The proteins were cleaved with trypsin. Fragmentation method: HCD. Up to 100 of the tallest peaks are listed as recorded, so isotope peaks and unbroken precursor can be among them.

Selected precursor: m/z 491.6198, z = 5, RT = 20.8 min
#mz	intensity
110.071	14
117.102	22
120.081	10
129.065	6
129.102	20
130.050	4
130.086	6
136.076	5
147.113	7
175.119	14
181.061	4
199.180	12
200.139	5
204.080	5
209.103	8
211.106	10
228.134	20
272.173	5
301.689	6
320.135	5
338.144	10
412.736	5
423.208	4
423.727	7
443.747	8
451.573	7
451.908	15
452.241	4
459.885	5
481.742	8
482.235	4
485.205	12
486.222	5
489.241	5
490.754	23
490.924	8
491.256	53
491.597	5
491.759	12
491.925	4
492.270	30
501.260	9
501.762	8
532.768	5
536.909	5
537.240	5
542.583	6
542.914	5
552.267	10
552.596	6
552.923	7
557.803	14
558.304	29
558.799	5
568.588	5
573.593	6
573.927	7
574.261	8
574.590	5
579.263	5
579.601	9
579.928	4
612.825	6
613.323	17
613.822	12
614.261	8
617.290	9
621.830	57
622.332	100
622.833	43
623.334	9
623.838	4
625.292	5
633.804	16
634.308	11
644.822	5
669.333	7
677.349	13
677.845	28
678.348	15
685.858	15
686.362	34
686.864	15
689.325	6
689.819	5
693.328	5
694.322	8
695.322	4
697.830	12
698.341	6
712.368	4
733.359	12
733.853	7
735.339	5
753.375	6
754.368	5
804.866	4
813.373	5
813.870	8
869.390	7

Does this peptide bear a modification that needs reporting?
Yes. The peptide carries the following: carbamidomethylation on C8.

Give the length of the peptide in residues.
20 residues.

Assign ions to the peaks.
110.071 [imm. H], 120.081 [imm. F], 129.102 [y1-H2O], 130.086 [y1-NH3], 136.076 [imm. Y], 147.113 [y1], 209.103 [b2], 320.135 [b3-H2O], 338.144 [b3], 423.727 [y6 2+], 485.205 [b4], 489.241 [y12 3+], 542.583 [y13 3+], 542.914 [y13 3+ M+1], 552.267 [y9 2+], 614.261 [b5], 625.292 [y10-NH3 2+], 633.804 [y10 2+], 634.308 [y10 2+ M+1], 689.325 [y11-NH3 2+], 697.830 [y11 2+], 733.359 [y12 2+], 804.866 [y13-NH3 2+], 813.373 [y13 2+], 813.870 [y13 2+ M+1]

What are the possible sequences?
HAEFESQC[Carbamidomethyl]AQYAADRREEEK
Probability correct: 99%
Alternatives: none

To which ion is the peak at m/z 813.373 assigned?
m/z 813.373: y13 2+, the last 13 residues (CAQYAADRREEEK), charge 2+.

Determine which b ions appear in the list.
b2, b3, b4 and b5.

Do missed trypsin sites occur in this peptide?
The sequence shows 2: after R15 and R16.